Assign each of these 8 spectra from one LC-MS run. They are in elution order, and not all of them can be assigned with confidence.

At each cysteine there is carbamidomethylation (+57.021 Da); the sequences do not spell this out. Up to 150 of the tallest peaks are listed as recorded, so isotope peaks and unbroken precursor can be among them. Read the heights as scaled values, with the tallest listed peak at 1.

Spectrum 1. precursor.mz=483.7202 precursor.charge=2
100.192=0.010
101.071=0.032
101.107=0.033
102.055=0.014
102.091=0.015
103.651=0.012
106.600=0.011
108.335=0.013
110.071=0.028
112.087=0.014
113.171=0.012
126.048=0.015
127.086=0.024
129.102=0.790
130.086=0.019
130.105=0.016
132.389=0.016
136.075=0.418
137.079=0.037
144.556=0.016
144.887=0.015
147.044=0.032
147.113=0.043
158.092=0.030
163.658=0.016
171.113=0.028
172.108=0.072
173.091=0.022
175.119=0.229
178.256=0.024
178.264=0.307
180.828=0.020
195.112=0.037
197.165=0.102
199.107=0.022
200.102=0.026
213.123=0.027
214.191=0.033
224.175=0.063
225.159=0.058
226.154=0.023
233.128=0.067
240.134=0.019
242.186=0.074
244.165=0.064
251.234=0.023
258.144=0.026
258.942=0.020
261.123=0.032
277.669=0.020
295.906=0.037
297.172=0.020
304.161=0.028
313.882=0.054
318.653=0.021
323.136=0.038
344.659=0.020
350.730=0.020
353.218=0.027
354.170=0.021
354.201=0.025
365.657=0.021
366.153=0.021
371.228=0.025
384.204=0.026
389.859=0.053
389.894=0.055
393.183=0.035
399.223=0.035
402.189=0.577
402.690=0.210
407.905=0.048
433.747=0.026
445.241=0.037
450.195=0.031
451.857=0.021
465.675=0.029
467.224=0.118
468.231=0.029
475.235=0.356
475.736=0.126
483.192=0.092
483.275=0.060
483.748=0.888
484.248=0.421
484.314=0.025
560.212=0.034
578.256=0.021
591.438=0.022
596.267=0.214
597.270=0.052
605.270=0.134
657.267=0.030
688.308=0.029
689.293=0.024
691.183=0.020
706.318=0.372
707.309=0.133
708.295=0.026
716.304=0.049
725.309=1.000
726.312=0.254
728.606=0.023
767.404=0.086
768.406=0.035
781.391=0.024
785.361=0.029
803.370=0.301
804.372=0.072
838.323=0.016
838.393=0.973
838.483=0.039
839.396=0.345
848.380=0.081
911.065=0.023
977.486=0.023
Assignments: y_1-H2O = 129.10, y_7^2 = 402.19, immonium Y = 136.08, y_6 = 706.32, y_7 = 803.37, y_7^2+i = 402.69, y_5 = 605.27, y_7+i = 804.37, a_2 = 233.13, y_2 = 244.17, y_1 = 147.11, immonium Y+i = 137.08, y_4 = 445.24, y_7-H2O^2 = 393.18, internal-PTCNS = 560.21, immonium K = 101.11, b_2 = 261.12, internal-PTCNSP = 657.27, y_6-H2O = 688.31, y_7-H2O = 785.36, y_6-NH3 = 689.29, y_2-H2O = 226.15, y_6-H2O^2 = 344.66, y_1-NH3 = 130.09, y_1-H2O+i = 130.11
Ranked matches:
1. YPTCNSPK (confidence 0.99)
Theoretical neutral mass: 965.4277 Da
Matched intensity: 31%
Precursor neutral mass: 965.426 Da
Residues whose order the peaks leave open: N5-S6
Likely also present: KLEEYER, charge 2, m/z 483.75; its peaks: y_1 = 175.12, b_2 = 242.19, y_2 = 304.16, b_3 = 371.23, y_3 = 467.22, y_4 = 596.27, y_5 = 725.31, y_6 = 838.39

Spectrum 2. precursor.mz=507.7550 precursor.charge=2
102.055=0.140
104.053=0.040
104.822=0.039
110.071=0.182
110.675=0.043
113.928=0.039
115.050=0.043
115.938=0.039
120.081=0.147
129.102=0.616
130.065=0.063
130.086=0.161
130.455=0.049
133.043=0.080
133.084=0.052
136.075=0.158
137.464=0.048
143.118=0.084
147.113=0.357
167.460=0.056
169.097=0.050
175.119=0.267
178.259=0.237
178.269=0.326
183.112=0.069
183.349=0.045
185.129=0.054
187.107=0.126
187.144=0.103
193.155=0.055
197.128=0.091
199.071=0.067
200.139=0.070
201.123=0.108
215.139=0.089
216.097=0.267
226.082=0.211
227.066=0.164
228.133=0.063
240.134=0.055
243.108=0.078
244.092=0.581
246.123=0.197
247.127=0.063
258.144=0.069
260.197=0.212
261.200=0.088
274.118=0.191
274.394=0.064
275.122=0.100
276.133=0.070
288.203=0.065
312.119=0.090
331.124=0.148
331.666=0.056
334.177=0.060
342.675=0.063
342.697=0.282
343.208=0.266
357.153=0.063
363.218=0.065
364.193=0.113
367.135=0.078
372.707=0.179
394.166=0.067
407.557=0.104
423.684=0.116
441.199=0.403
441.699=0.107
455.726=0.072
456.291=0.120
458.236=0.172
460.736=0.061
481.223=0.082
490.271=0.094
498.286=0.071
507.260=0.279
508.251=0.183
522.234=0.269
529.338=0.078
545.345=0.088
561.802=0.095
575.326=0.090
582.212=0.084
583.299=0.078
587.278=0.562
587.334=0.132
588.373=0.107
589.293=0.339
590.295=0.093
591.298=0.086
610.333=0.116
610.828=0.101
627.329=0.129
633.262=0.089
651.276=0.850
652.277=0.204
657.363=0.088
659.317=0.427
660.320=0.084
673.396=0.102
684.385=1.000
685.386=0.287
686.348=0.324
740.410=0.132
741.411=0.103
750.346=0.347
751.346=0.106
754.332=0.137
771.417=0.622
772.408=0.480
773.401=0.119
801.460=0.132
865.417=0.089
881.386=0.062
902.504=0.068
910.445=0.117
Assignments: y_6 = 684.39, y_7 = 771.42, b_2 = 244.09, y_6+i = 685.39, y_6^2 = 342.70, y_1 = 175.12, a_2 = 216.10, y_3 = 343.21, b_2-H2O = 226.08, b_2-NH3 = 227.07, b_3 = 331.12, immonium E = 102.06, y_5 = 587.33, y_4 = 456.29, immonium M = 104.05
Ranked matches:
1. NESPMIPAR (confidence 0.99)
Theoretical neutral mass: 1013.4964 Da
Matched intensity: 24%
Precursor neutral mass: 1013.495 Da
Residues whose order the peaks leave open: N1-E2, P7-A8

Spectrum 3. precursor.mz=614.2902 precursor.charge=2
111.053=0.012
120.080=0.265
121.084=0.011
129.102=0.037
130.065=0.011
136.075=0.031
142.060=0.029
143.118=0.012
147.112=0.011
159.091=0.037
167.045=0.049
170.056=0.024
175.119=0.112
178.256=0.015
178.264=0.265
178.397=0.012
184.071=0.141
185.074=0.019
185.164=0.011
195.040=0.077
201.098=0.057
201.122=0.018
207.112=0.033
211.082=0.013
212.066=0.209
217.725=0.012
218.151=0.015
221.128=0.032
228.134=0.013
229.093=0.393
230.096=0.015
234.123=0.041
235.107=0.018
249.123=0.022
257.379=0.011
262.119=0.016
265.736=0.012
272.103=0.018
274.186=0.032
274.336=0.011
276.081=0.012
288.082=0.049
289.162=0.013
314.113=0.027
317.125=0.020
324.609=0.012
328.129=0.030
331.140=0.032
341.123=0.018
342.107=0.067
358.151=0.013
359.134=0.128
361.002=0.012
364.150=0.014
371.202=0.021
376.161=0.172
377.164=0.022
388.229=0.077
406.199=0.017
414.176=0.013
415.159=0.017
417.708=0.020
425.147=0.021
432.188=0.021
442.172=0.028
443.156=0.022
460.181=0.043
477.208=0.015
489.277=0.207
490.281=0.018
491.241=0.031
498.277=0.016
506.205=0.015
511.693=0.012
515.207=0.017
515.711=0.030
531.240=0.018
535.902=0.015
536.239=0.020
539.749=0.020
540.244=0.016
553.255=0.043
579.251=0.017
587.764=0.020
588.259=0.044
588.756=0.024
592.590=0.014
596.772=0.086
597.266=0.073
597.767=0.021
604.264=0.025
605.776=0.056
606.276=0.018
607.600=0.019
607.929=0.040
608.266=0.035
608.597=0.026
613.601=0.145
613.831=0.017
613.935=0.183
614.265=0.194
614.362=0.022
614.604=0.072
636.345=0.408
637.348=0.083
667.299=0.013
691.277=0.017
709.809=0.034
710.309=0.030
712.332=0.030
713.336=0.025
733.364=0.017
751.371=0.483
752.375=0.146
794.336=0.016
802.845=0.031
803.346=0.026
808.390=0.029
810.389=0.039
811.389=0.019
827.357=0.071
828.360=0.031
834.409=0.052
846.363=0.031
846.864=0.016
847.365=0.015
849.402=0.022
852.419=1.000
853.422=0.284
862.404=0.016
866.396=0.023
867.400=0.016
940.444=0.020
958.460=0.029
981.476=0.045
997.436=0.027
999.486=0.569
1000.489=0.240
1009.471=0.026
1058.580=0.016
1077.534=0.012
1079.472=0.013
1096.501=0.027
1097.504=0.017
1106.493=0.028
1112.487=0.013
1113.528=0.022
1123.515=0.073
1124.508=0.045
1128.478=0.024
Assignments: y_7 = 852.42, y_8 = 999.49, y_6 = 751.37, y_5 = 636.35, b_2 = 229.09, y_7+i = 853.42, immonium F = 120.08, y_8+i = 1000.49, b_2-NH3 = 212.07, y_4 = 489.28, b_3 = 376.16, y_6+i = 752.38, b_3-NH3 = 359.13, y_1 = 175.12, y_5+i = 637.35, y_3 = 388.23, a_2 = 201.10, prec-NH3^2 = 605.78, y_7-H2O = 834.41, y_8-H2O = 981.48, b_4-NH3 = 460.18, internal-NF-CO = 234.12, y_2 = 274.19, internal-FT-CO = 221.13, y_8-H2O^2 = 491.24, y_9-NH3 = 1096.50, y_9 = 1113.53, internal-FT = 249.12, b_3+i = 377.16, y_3-NH3 = 371.20, y_7-H2O^2 = 417.71, y_4+i = 490.28, prec-NH3^2+i = 606.28, y_9-NH3+i = 1097.50, y_6-H2O = 733.36, internal-NF = 262.12, b_4 = 477.21, b_2+i = 230.10, internal-FTD = 364.15, b_2-H2O = 211.08, b_3-H2O = 358.15, immonium F+i = 121.08
Ranked matches:
1. NNFTDFTNVR (confidence 0.99)
Theoretical neutral mass: 1226.5680 Da
Matched intensity: 61%
Precursor neutral mass: 1226.566 Da
Residues whose order the peaks leave open: none

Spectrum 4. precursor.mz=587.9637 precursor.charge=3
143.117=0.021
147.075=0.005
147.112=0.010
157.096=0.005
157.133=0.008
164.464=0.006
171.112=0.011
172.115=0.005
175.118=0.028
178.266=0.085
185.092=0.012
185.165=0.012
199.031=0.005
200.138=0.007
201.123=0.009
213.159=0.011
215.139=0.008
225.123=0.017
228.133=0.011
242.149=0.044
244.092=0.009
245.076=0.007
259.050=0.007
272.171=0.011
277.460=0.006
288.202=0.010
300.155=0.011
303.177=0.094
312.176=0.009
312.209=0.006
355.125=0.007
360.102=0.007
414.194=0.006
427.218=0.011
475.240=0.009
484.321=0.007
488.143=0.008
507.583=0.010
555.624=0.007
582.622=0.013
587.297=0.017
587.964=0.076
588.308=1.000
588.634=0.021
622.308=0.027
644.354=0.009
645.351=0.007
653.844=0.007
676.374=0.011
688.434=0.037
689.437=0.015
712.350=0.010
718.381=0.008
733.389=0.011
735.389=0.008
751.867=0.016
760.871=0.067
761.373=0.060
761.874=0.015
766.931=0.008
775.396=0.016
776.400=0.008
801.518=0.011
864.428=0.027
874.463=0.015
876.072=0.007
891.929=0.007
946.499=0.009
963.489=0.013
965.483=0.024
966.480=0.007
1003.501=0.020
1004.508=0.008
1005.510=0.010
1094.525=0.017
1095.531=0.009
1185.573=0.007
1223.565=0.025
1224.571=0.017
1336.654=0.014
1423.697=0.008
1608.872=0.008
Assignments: prec^3 = 587.96, y_12^2 = 760.87, y_12^2+i = 761.37, b_2 = 242.15, y_1 = 175.12, y_4 = 622.31, y_6 = 864.43, y_9 = 1223.57, y_7 = 965.48, y_8 = 1094.53, y_9+i = 1224.57, b_2-NH3 = 225.12, y_12-H2O^2 = 751.87, y_12^2+2i = 761.87, y_10 = 1336.65, internal-PSIE = 427.22, y_11^2 = 712.35, y_12^3 = 507.58, y_8+i = 1095.53, y_3 = 475.24, y_2 = 312.18, y_5 = 735.39, y_7+i = 966.48
Ranked matches:
1. IQPSIEETEIFYHR (confidence 0.99)
Theoretical neutral mass: 1760.8733 Da
Matched intensity: 24%
Precursor neutral mass: 1760.869 Da
Residues whose order the peaks leave open: I1-Q2

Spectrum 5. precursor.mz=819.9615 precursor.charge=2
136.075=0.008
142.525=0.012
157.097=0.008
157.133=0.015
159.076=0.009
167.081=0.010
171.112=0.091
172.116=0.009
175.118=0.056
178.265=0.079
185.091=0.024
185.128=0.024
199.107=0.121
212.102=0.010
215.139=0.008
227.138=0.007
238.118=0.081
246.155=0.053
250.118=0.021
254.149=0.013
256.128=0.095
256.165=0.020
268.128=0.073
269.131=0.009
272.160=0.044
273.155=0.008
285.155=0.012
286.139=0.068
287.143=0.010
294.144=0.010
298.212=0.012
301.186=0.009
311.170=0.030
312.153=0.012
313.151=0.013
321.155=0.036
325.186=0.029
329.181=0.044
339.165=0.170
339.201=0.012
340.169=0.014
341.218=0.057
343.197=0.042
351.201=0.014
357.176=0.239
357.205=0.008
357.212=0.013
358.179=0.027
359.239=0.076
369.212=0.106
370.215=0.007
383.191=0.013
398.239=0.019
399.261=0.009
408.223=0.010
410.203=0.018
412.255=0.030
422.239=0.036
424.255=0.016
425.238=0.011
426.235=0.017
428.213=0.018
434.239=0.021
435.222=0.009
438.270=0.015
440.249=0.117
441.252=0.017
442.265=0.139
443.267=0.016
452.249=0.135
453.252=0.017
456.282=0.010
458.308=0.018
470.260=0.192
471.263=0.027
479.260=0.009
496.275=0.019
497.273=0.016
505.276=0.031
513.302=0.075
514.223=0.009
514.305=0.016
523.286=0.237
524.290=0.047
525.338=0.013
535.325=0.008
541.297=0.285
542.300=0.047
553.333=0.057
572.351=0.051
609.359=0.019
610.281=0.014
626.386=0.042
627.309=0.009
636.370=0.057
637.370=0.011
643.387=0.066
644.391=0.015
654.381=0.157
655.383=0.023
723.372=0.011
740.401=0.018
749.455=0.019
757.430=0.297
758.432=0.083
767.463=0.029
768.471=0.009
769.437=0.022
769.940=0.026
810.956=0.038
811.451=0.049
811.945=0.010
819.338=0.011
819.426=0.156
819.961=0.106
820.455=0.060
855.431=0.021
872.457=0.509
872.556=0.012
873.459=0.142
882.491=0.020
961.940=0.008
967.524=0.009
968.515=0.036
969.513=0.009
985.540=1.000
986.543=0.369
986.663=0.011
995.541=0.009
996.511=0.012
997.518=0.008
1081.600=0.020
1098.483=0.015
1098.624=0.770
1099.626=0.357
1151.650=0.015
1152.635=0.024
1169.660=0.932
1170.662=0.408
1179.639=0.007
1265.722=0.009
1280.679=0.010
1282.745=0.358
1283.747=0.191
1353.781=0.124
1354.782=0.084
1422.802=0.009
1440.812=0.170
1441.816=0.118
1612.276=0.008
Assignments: y_9 = 985.54, y_11 = 1169.66, y_10 = 1098.62, y_8 = 872.46, y_11+i = 1170.66, y_9+i = 986.54, y_12 = 1282.75, y_10+i = 1099.63, y_7 = 757.43, b_6 = 541.30, b_4 = 357.18, b_6-H2O = 523.29, b_5 = 470.26, y_12+i = 1283.75, b_4-H2O = 339.17, y_14 = 1440.81, b_7 = 654.38, y_8+i = 873.46, a_5 = 442.27, b_5-H2O = 452.25, y_13 = 1353.78, b_2 = 199.11, y_14+i = 1441.82, internal-PSALA = 440.25, internal-PSAL = 369.21, prec^2 = 819.96, internal-PSA = 256.13, a_2 = 171.11, y_13+i = 1354.78, y_7+i = 758.43, internal-PSA-H2O = 238.12, y_3 = 359.24, a_6 = 513.30, b_3-H2O = 268.13, b_3 = 286.14, y_6 = 643.39, prec^2+i = 820.46, internal-PSALAI = 553.33, b_7-H2O = 636.37, y_1 = 175.12, y_2 = 246.16, y_5 = 572.35, prec-NH3^2 = 811.45, b_6-H2O+i = 524.29, b_6+i = 542.30, internal-SAL = 272.16, a_4 = 329.18, internal-SALA = 343.20, a_7 = 626.39, prec-H2O^2 = 810.96, y_9-NH3 = 968.52, b_8 = 767.46, b_5+i = 471.26, b_4+i = 358.18, y_15^2+i = 769.94, internal-PS = 185.09, y_11-NH3 = 1152.64, internal-AL = 185.13, b_7+i = 655.38, y_15^2 = 769.44, y_8-NH3 = 855.43, y_10-NH3 = 1081.60, b_9 = 882.49, internal-ALA = 256.17, internal-ANVL = 398.24, b_8-H2O = 749.46, y_4 = 458.31, y_7-NH3 = 740.40, b_5-H2O+i = 453.25, internal-PSALA+i = 441.25, a_5+i = 443.27, a_6+i = 514.31, y_6+i = 644.39, y_11-H2O = 1151.65, internal-AL-CO = 157.13, b_4-H2O+i = 340.17, internal-SAL-H2O = 254.15, internal-ANV = 285.16, internal-LAI = 298.21, b_7-H2O+i = 637.37, internal-PS-H2O = 167.08, b_13 = 1280.68, b_3+i = 287.14, y_9-H2O = 967.52, y_14-H2O = 1422.80, internal-SA = 159.08, y_12-NH3 = 1265.72, y_9-NH3+i = 969.51, b_8+i = 768.47, a_2+i = 172.12, b_3-H2O+i = 269.13, internal-PS-CO = 157.10, internal-PSAL+i = 370.22
Ranked matches:
1. TPSALAILDNANVLAR (confidence 0.99)
Theoretical neutral mass: 1637.9101 Da
Matched intensity: 90%
Precursor neutral mass: 1637.908 Da
Residues whose order the peaks leave open: none

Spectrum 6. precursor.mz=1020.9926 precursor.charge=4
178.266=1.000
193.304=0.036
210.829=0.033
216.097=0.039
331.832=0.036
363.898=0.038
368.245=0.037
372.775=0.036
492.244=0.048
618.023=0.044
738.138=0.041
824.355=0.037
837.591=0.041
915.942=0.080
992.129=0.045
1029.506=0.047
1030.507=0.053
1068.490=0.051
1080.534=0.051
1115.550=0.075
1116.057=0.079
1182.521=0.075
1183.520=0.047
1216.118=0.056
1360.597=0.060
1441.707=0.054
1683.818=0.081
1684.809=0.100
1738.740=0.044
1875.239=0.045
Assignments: y_15+i = 1684.81, y_15 = 1683.82, y_16^2 = 915.94, y_20^2+i = 1116.06, y_20^2 = 1115.55, b_11 = 1182.52, y_12 = 1360.60, y_27-NH3^2 = 1441.71, b_10 = 1068.49, b_5 = 492.24, y_18^2 = 1029.51, b_11+i = 1183.52, b_3 = 216.10, b_8 = 824.36
Ranked matches:
1. SGAYITCAPFNPAATESIATNIFPLLGDHTSENKTDEK (confidence 0.90)
Theoretical neutral mass: 4079.9422 Da
Matched intensity: 35%
Precursor neutral mass: 4079.941 Da
Residues whose order the peaks leave open: S1-A3, Y4-I5, T6-A8, P9-F10, P12-I18, A19-T20, N21-I22, P24-L26, G27-K38

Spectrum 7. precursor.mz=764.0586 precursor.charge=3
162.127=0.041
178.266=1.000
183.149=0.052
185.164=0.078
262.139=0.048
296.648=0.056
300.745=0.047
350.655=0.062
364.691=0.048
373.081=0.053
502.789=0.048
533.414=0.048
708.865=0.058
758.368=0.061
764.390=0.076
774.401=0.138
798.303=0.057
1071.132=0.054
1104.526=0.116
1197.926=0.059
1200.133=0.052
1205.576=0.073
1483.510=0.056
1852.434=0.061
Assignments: y_7 = 774.40, y_10 = 1104.53, a_2 = 185.16, y_11 = 1205.58, y_2 = 262.14
Ranked matches:
1. VLGEEISFPLTGCLGQVVEDK (confidence 0.60)
2. something unlisted (confidence 0.40)
Precursor neutral mass: 2289.154 Da

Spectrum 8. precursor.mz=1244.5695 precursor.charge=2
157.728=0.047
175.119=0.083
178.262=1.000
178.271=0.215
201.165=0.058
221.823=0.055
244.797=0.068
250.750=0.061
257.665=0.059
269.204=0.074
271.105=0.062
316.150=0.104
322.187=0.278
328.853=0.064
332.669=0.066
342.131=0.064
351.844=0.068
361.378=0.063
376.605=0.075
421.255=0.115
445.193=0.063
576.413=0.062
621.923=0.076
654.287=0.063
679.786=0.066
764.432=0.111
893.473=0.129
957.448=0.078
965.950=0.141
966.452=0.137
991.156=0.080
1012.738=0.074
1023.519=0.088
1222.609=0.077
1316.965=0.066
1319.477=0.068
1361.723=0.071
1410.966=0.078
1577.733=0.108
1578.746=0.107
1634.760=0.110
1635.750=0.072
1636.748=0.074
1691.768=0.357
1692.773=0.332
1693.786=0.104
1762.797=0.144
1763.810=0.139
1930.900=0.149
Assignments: y_15 = 1691.77, y_15+i = 1692.77, y_2 = 322.19, y_18 = 1930.90, y_16 = 1762.80, y_18^2 = 965.95, y_16+i = 1763.81, y_18^2+i = 966.45, y_7 = 893.47, y_3 = 421.26, y_6 = 764.43, y_14 = 1634.76, y_13 = 1577.73, y_13+i = 1578.75, internal-LSD = 316.15, y_15+2i = 1693.79, y_1 = 175.12, y_18-NH3^2 = 957.45, y_10 = 1222.61, y_14+2i = 1636.75, y_14+i = 1635.75, internal-DEP = 342.13, internal-LSDE = 445.19
Ranked matches:
1. (ac)-ALSDEPAAGGPEEEAEEETLVFR (confidence 0.99)
Theoretical neutral mass: 2487.1289 Da
Matched intensity: 52%
Precursor neutral mass: 2487.124 Da
Residues whose order the peaks leave open: A1-E5, P6-A7, P11-E13, E14-E16, E18-L20

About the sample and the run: Experimental condition: organism: Papio (baboon). Proteolysis was carried out with trypsin. For these measurements the instrument was Orbitrap Fusion Lumos and fragmentation was done by HCD.